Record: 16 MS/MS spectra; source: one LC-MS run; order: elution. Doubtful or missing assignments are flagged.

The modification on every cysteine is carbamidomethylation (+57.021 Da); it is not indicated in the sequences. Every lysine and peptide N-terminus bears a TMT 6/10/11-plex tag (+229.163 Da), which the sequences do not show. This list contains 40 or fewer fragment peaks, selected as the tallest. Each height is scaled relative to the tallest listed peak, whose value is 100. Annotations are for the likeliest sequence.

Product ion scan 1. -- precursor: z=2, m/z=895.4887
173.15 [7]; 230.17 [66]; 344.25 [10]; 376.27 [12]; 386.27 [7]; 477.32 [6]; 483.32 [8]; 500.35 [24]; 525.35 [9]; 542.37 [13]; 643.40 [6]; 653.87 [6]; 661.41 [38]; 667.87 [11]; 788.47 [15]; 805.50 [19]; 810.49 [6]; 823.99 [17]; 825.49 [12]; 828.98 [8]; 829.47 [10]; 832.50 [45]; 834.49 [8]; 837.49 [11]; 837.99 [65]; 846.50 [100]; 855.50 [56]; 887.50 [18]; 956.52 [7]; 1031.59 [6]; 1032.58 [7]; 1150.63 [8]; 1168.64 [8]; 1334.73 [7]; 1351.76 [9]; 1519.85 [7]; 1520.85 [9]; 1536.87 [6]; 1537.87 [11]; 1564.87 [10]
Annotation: 846.50 = precursor-H3PO4^2, 230.17 = tag ion, 661.41 = y4, 805.50 = b5-H3PO4, 887.50 = y6, 542.37 = b2, 376.27 = y1, 525.35 = b2-NH3, 1150.63 = y9-H3PO4, 386.27 = b1, 956.52 = y7-H3PO4, 477.32 = y2, 1031.59 = b7-H3PO4, 653.87 = y10-H3PO4^2, 643.40 = y4-H2O
Peptide: RRPPS(ph)PEPSTK (very high, 99%)
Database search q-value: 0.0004

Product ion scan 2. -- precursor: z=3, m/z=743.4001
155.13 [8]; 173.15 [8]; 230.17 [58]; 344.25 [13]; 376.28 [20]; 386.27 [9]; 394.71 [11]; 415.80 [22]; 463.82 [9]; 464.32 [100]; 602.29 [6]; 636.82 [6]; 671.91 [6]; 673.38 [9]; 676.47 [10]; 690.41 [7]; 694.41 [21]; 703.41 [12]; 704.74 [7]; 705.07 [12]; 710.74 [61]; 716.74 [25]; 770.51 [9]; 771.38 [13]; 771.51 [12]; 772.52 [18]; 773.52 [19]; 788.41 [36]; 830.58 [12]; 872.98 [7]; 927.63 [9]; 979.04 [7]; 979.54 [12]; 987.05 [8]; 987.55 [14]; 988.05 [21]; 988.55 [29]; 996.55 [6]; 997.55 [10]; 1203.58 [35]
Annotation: 464.32 = y4^2, 710.74 = precursor-H3PO4^3, 230.17 = tag ion, 788.41 = b5, 1203.58 = b10-H3PO4, 415.80 = y3^2, 376.28 = y1, 771.38 = b5-NH3, 830.58 = y3, 394.71 = b5^2, 673.38 = b4, 927.63 = y4, 386.27 = b1, 872.98 = y13-H3PO4^2, 602.29 = b10-H3PO4^2, 671.91 = y9-H3PO4^2
Peptide: RASEDTTSGS(ph)PPKK (moderate, 65%); else RASEDTT(ph)SGSPPKK (very low, 10%); else RASEDTTS(ph)GSPPKK (very low, 10%); else RASEDT(ph)TSGSPPKK (very low, 5%)

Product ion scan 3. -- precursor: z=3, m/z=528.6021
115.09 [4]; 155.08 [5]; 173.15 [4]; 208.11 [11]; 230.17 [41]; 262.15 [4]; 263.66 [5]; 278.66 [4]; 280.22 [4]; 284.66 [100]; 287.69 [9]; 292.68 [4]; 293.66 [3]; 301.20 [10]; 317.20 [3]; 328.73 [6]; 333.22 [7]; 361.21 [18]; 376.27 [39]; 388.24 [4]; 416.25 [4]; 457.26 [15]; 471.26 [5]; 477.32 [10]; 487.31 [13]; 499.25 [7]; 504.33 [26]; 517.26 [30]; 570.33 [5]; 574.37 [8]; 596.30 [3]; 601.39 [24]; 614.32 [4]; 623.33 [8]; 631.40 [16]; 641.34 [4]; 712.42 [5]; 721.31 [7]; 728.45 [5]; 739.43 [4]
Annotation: 230.17 = tag ion, 376.27 = y1, 517.26 = b3-H3PO4, 504.33 = y2, 601.39 = y3, 361.21 = b1, 487.31 = y2-NH3, 301.20 = y3^2, 333.22 = a1, 292.68 = y3-NH3^2, 614.32 = b4-H3PO4
Peptide: MSS(ph)PPSSPQK (moderate, 65%); else MSSPPSS(ph)PQK (very low, 15%); else MS(ph)SPPSSPQK (very low, 10%); else MSSPPS(ph)SPQK (very low, 5%)

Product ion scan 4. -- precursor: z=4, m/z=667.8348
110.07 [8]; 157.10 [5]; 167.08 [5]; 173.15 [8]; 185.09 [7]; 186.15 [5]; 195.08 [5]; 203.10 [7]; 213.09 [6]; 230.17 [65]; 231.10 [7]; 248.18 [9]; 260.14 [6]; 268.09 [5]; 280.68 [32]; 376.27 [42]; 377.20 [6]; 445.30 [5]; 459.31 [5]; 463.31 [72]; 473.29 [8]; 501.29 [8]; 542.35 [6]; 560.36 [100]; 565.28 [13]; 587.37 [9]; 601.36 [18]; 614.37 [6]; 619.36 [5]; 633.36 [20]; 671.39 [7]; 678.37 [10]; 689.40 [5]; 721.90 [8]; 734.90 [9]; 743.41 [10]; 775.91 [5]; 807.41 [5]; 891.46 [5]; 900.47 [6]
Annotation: 560.36 = y3, 463.31 = y2, 230.17 = tag ion, 376.27 = y1, 280.68 = y3^2, 633.36 = b7^2, 565.28 = b3, 678.37 = b4, 743.41 = b5-CH4SO, 501.29 = b3-CH4SO, 231.10 = internal ET, 185.09 = internal PS, 203.10 = internal ET-CO, 671.39 = y4-H2O, 213.09 = internal ET-H2O, 614.37 = b4-CH4SO, 377.20 = b1, 542.35 = y3-H2O, 775.91 = b10-H3PO4^2, 157.10 = internal PS-CO, 445.30 = y2-H2O, 689.40 = y4, 459.31 = internal TK, 167.08 = internal PS-H2O, 807.41 = b5
Peptide: M(ox)TSLETKTS(ph)DTETEPSK (low, 50%); else M(ox)TSLETKT(ph)SDTETEPSK (very low, 30%); else M(ox)TSLETKTSDT(ph)ETEPSK (very low, 10%); else M(ox)TSLETKTSDTET(ph)EPSK (very low, 5%)

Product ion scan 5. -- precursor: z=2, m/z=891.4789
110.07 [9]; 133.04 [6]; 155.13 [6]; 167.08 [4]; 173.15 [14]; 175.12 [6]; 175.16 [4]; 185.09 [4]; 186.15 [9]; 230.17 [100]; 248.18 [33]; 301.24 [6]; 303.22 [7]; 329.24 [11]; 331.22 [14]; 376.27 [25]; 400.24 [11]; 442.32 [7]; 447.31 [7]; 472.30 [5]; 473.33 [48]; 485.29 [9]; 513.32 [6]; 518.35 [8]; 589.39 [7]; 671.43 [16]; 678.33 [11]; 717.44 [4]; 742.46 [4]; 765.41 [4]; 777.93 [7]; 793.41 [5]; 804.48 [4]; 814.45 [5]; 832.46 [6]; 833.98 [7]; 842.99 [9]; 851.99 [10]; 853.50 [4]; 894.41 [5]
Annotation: 230.17 = tag ion, 473.33 = y2, 376.27 = y1, 671.43 = y4, 331.22 = b1, 400.24 = b2-H3PO4, 303.22 = a1, 513.32 = b3-H3PO4, 814.45 = b6-H3PO4, 894.41 = b6-H2O, 742.46 = y5, 853.50 = y6-NH3
Peptide: TS(ph)LSVDQAPTPK (high, 85%); else TSLS(ph)VDQAPTPK (very low, 10%)

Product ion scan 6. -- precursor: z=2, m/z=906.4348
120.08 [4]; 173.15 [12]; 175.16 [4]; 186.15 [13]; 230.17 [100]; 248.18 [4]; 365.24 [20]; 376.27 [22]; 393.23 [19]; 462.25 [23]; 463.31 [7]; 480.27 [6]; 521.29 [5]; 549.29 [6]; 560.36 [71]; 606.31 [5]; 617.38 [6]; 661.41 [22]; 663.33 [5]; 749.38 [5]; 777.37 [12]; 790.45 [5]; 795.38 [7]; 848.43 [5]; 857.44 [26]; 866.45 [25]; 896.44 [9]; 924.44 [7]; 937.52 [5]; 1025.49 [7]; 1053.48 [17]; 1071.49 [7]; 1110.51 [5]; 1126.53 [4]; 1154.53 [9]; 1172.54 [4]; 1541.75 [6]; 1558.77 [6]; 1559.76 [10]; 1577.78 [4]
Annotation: 230.17 = tag ion, 560.36 = y3, 857.44 = precursor-H3PO4^2, 462.25 = b2-H2O, 661.41 = y4, 376.27 = y1, 365.24 = a1, 393.23 = b1, 1053.48 = b8-H3PO4, 777.37 = b6-H3PO4, 1154.53 = b9-H3PO4, 924.44 = b7-H3PO4, 463.31 = y2, 549.29 = b3-H3PO4, 480.27 = b2, 790.45 = y5, 606.31 = b4-H3PO4, 937.52 = y6, 663.33 = b5-H3PO4, 120.08 = Imm-F
Peptide: YSS(ph)GGNFETPSK (high, 85%); else YS(ph)SGGNFETPSK (very low, 10%)

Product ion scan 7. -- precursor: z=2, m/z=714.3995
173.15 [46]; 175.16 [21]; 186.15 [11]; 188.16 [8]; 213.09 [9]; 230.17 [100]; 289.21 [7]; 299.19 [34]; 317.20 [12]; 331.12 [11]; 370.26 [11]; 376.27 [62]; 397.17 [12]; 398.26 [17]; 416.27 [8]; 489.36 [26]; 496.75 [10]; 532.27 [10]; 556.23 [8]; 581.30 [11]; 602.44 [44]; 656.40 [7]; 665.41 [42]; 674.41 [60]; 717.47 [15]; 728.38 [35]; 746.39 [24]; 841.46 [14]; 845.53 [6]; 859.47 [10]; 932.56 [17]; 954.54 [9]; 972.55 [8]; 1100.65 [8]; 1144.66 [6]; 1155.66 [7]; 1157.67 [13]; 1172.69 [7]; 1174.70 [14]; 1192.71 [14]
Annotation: 230.17 = tag ion, 376.27 = y1, 602.44 = y3, 665.41 = precursor-H3PO4^2, 728.38 = b5-H3PO4, 489.36 = y2, 398.26 = b2-H3PO4, 932.56 = y6, 717.47 = y4, 841.46 = b6-H3PO4, 397.17 = b1, 331.12 = internal SQD, 954.54 = b7-H3PO4, 845.53 = y5
Peptide: S(ph)VSQDLIK (high, 95%)
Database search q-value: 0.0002

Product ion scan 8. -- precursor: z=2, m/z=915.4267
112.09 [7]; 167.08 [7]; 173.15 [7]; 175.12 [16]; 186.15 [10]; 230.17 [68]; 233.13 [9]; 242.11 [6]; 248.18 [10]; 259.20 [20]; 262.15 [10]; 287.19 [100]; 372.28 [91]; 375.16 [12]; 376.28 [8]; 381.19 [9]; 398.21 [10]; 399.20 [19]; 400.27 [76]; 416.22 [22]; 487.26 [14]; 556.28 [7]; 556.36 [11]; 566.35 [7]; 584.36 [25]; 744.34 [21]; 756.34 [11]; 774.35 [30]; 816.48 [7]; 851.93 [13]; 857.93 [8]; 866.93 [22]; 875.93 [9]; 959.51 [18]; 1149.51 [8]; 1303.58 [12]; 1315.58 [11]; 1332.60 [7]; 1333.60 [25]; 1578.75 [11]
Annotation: 287.19 = b1, 372.28 = a2, 400.27 = b2, 230.17 = tag ion, 774.35 = y8-H3PO4, 584.36 = b4, 416.22 = y4, 259.20 = a1, 399.20 = y4-NH3, 175.12 = y1, 487.26 = y5, 375.16 = internal PYN, 556.36 = a4, 262.15 = y2, 398.21 = y4-H2O, 112.09 = Imm-R-NH3, 556.28 = y6-H3PO4, 1332.60 = y13-H3PO4, 566.35 = b4-H2O, 242.11 = internal PGS
Peptide: GLPSPYNMSS(ph)APGSR (high, 95%)

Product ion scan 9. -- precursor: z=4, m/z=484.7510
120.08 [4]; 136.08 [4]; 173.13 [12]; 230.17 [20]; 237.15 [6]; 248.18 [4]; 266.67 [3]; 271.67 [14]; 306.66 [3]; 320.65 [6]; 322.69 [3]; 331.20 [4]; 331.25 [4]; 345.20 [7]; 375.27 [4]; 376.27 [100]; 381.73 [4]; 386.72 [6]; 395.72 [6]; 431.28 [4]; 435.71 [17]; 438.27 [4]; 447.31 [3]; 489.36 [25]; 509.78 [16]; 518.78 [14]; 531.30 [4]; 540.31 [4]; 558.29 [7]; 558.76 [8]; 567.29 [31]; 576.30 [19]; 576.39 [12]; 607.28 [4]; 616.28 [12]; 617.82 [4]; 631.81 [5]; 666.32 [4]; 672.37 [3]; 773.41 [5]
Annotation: 376.27 = y1, 567.29 = b8-H3PO4^2, 489.36 = y2, 230.17 = tag ion, 435.71 = b5-H2O^2, 509.78 = b7-H3PO4^2, 271.67 = b3-H3PO4^2, 616.28 = b8^2, 576.39 = y3, 558.76 = b7^2, 345.20 = b4-H3PO4^2, 395.72 = b5-H3PO4^2, 320.65 = b3^2, 237.15 = b2^2, 631.81 = b9-H3PO4^2, 120.08 = Imm-F, 607.28 = b8-H2O^2
Peptide: SRS(ph)FTLDDESLK (moderate, 80%); else S(ph)RSFTLDDESLK (very low, 15%)

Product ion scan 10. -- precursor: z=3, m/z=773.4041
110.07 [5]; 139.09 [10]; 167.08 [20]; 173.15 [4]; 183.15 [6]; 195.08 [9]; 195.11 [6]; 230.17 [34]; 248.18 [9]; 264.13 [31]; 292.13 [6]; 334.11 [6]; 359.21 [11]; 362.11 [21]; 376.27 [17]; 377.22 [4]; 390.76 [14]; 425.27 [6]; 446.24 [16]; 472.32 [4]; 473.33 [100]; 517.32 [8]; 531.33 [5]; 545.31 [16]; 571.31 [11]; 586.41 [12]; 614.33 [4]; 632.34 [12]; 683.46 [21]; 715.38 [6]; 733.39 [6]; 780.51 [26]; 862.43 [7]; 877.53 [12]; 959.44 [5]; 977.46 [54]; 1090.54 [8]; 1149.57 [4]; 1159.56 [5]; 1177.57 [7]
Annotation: 473.33 = y2, 977.46 = b7, 230.17 = tag ion, 780.51 = y5, 683.46 = y4, 362.11 = internal PPS(ph), 376.27 = y1, 446.24 = b2, 545.31 = b3, 390.76 = y5^2, 632.34 = b4, 586.41 = y3, 359.21 = b1, 571.31 = y8^2, 1090.54 = b8, 517.32 = a3, 1177.57 = b9, 862.43 = b6, 733.39 = b5, 425.27 = y6-H3PO4^2, 715.38 = b5-H2O, 195.11 = internal PP, 1159.56 = b9-H2O, 959.44 = b7-H2O, 614.33 = b4-H2O, 1149.57 = a9
Peptide: ESVSTEDLSPPS(ph)PPLPK (very high, 98%)
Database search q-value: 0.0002

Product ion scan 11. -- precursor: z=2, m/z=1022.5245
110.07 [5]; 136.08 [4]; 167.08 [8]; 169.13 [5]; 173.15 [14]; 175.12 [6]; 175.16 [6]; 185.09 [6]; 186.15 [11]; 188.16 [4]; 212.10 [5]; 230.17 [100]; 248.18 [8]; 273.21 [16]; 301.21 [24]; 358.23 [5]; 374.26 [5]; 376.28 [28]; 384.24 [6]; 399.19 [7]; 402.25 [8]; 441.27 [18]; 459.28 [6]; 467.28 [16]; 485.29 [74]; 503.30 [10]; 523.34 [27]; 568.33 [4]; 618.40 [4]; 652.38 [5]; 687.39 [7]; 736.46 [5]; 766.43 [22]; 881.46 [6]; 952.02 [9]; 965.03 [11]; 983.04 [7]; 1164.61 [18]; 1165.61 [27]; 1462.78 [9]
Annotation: 230.17 = tag ion, 485.29 = b3-H2O, 376.28 = y1, 1165.61 = y8 isotope, 523.34 = y2, 301.21 = b1, 766.43 = y4, 1164.61 = y8, 273.21 = a1, 503.30 = b3, 167.08 = internal PS-H2O, 402.25 = b2, 399.19 = internal PSVD, 185.09 = internal PS, 384.24 = b2-H2O, 881.46 = y5, 374.26 = a2, 652.38 = y3
Peptide: ATTPS(ph)LPSVDNEFK (moderate, 75%); else ATT(ph)PSLPSVDNEFK (very low, 15%); else ATTPSLPS(ph)VDNEFK (very low, 10%)

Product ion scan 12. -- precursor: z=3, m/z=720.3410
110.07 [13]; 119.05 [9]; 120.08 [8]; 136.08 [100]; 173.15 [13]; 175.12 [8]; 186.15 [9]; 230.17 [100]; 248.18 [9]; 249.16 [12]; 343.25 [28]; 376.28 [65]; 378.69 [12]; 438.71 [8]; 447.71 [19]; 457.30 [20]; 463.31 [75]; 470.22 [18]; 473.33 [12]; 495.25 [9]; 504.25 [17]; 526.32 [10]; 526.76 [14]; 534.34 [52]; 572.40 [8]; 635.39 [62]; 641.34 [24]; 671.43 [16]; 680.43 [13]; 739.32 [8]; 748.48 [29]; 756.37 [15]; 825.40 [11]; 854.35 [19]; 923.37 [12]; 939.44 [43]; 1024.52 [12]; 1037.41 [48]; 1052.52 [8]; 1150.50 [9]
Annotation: 136.08 = Imm-Y, 230.17 = tag ion, 463.31 = y2, 376.28 = y1, 635.39 = y4, 534.34 = y3, 1037.41 = b7-H3PO4, 748.48 = y5, 343.25 = b1, 641.34 = b4-H3PO4, 457.30 = b2, 854.35 = b5, 756.37 = b5-H3PO4, 923.37 = b6-H3PO4, 526.32 = b3-H3PO4, 1150.50 = b8-H3PO4, 739.32 = b4
Peptide: INS(ph)DDS(ph)NLYLTASK (very high, 98%)
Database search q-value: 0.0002

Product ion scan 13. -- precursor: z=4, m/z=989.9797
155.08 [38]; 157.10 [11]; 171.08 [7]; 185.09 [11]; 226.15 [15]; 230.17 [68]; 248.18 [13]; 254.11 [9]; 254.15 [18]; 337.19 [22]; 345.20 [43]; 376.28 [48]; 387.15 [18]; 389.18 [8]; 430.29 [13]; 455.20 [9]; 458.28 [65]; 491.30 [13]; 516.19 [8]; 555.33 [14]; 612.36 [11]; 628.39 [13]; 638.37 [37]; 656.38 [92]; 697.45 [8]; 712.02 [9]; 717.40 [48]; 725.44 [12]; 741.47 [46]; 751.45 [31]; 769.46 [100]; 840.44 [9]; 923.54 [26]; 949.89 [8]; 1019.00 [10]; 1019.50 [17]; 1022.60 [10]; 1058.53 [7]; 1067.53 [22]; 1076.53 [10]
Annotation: 769.46 = b5, 656.38 = b4, 230.17 = tag ion, 458.28 = b2, 376.28 = y1, 717.40 = y4, 741.47 = a5, 345.20 = b1, 155.08 = internal PG, 638.37 = b4-H2O, 751.45 = b5-H2O, 923.54 = b7, 1067.53 = y17-H3PO4^2, 387.15 = internal PSSD, 254.15 = internal PGV, 1019.50 = y16-H3PO4^2 isotope, 555.33 = b3, 430.29 = a2, 628.39 = a4, 491.30 = y2, 157.10 = internal GV, 185.09 = internal SP, 1019.00 = y16-H3PO4^2, 1022.60 = b8, 840.44 = y13-H3PO4^2, 455.20 = internal EPPM, 516.19 = internal PSSDE
Peptide: DLPTIPGVTSPSSDEPPMEASQSHLRNS(ph)PEDK (moderate, 65%); else DLPTIPGVTSPSSDEPPMEASQS(ph)HLRNSPEDK (very low, 15%); else DLPTIPGVTSPSSDEPPMEAS(ph)QSHLRNSPEDK (very low, 10%)

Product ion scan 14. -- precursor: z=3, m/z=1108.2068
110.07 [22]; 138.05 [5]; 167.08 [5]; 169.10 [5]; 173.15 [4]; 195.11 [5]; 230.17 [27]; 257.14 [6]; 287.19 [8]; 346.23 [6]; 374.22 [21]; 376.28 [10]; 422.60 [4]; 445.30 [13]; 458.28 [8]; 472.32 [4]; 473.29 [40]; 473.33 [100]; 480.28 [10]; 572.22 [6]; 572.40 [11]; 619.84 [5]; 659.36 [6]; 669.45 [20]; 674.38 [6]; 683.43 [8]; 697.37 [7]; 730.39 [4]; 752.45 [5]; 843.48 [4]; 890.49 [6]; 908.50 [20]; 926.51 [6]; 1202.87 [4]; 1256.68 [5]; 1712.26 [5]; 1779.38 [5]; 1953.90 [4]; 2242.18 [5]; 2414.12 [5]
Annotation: 473.33 = y2, 473.29 = b3, 230.17 = tag ion, 110.07 = Imm-H, 374.22 = b2, 669.45 = y4, 445.30 = a3, 572.40 = y3, 376.28 = y1, 683.43 = b5, 287.19 = b1, 572.22 = internal PDETE, 926.51 = b8-H3PO4, 346.23 = a2, 752.45 = b6-H2O, 169.10 = internal PA, 195.11 = internal PP
Peptide: GSVPLSSS(ph)PPATHFPDETEIT(ph)NPVPK (very low, 25%); else GSVPLS(ph)SSPPATHFPDETEIT(ph)NPVPK (very low, 15%); else GSVPLSSS(ph)PPATHFPDET(ph)EITNPVPK (very low, 10%); else GSVPLSS(ph)SPPATHFPDETEIT(ph)NPVPK (very low, 5%)

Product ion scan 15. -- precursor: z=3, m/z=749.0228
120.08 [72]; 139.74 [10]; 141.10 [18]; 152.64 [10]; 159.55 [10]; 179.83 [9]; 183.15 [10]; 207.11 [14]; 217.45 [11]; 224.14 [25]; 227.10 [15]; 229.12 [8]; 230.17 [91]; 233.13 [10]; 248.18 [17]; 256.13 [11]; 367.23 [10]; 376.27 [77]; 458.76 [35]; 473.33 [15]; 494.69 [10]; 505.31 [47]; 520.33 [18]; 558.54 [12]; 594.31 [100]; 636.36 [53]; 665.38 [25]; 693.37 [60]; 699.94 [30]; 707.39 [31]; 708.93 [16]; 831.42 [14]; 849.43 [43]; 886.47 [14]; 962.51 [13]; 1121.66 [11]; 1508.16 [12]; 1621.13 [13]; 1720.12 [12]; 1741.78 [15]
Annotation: 594.31 = b3, 230.17 = tag ion, 376.27 = y1, 120.08 = Imm-F, 693.37 = b4, 636.36 = y3, 505.31 = y2, 849.43 = b6-H3PO4, 707.39 = y4, 665.38 = a4, 962.51 = b7-H3PO4
Peptide: YSNVSS(ph)IEDSFAMEK (low, 55%); else YSNVS(ph)SIEDSFAMEK (very low, 35%); else YSNVSSIEDS(ph)FAMEK (very low, 5%)

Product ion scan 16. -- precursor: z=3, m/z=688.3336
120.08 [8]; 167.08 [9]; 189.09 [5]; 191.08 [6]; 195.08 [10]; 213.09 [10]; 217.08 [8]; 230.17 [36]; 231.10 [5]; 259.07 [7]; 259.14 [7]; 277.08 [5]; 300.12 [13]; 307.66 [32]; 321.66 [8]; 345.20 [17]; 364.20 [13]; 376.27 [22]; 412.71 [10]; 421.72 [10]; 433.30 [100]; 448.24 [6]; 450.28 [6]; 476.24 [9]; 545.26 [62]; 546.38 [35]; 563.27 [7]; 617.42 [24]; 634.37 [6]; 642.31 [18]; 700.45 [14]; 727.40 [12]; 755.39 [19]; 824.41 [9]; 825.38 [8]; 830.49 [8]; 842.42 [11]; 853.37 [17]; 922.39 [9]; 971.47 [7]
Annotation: 433.30 = y2, 545.26 = b3-H3PO4, 230.17 = tag ion, 546.38 = y3, 617.42 = y4, 376.27 = y1, 755.39 = b5-H3PO4, 642.31 = b4-H3PO4, 345.20 = b1, 853.37 = b5, 700.45 = y5-CH4SO, 842.42 = b6-H3PO4, 213.09 = internal ET-H2O, 922.39 = b6-H2O, 476.24 = b2, 825.38 = a5, 217.08 = internal SE, 259.07 = internal EM(ox)-H2O, 971.47 = b7-H3PO4, 448.24 = a2, 277.08 = internal EM(ox), 189.09 = internal SE-CO, 231.10 = internal ET
Peptide: DMS(ph)PLSETEM(ox)ALGK (very high, 99%)

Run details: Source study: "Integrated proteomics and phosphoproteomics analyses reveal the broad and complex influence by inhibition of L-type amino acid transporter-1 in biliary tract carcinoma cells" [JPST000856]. The biological source of the sample is Homo sapiens. Recorded for this sample: strain: HuCCT1; material: biliary tract cancer cells; extract: IMAC phosphopeptide enrichment. Enzymatic digestion was performed using trypsin. The spectra were recorded on Q Exactive.